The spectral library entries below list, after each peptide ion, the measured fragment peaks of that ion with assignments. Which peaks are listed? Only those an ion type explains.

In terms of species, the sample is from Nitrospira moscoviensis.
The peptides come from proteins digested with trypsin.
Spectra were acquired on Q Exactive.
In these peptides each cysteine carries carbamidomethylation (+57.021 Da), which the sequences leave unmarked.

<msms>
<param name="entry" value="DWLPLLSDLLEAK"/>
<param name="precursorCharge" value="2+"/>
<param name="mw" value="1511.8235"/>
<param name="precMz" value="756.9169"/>
<productMz>129.1021 147.1125 159.0906 183.1482 211.1426 218.1497 227.1734 229.1194 274.1171 284.1016 302.1115 316.1482 324.2277 429.2314 526.2805 775.4055 888.4868 1001.5831 1098.6343</productMz>
<ab>18 14 8 36 33 11 7 8 80 34 100 11 10 9 16 18 20 10 39</ab>
<assignment>"y1-H2O" "y1" "immonium W" "LP-CO internal" "LP internal" "y2" "LL internal" "DL internal" "a2" "b2-H2O" "b2" "LSD internal" "LPL internal" "LLSD internal" "PLLSD internal" "y7" "y8" "y9" "y10"</assignment>
</msms>
How sure: confident